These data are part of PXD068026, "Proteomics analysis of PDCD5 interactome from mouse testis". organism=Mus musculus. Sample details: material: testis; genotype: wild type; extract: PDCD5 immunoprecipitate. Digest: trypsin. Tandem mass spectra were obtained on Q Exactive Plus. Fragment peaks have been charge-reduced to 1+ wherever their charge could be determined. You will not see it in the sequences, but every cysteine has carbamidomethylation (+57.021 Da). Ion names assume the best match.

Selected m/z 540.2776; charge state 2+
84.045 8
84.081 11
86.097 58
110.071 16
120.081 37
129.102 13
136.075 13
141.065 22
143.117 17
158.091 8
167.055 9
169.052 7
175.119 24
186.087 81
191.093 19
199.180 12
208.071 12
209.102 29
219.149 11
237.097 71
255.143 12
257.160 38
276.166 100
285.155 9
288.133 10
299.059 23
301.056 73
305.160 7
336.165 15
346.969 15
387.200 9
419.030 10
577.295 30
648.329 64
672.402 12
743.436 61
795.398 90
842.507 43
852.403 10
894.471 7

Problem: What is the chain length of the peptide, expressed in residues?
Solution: Its length is 11 residues.

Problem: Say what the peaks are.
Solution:
mz,ion
120.081,Imm-F
158.091,a3
175.119,y1
186.087,b3
257.160,a4
276.166,y2
285.155,b4
577.295,y5
648.329,y6
795.398,y7
894.471,y8

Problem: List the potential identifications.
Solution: {"GGAVFASVDTR": "99%"}

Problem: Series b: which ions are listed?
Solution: b3 and b4.